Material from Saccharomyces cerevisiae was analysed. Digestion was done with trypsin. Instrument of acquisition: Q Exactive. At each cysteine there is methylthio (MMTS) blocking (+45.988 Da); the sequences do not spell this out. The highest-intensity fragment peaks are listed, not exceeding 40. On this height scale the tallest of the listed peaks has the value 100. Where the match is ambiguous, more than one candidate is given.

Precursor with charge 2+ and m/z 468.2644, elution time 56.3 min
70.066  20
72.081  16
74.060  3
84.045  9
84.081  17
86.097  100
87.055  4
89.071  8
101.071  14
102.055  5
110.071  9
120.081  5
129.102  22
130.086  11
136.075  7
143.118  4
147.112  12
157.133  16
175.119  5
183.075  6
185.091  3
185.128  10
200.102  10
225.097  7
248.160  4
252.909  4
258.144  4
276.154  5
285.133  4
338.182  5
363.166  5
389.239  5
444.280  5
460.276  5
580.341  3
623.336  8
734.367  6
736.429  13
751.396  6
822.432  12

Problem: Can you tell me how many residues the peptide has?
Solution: Length: 8 residues.

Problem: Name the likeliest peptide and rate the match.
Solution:
#1 IAQYALEK (0.99)

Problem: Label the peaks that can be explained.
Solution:
147.112 y1
276.154 y2
389.239 y3
460.276 y4
623.336 y5
751.396 y6
822.432 y7
185.128 b2
129.102 y1-H2O
130.086 y1-NH3
258.144 y2-H2O
734.367 y6-NH3
157.133 a2
200.102 int. AQ
363.166 int. AQY
84.045 E-H2O immonium
84.081 K-NH3 immonium
86.097 L/I immonium
101.071 Q immonium
102.055 E immonium
136.075 Y immonium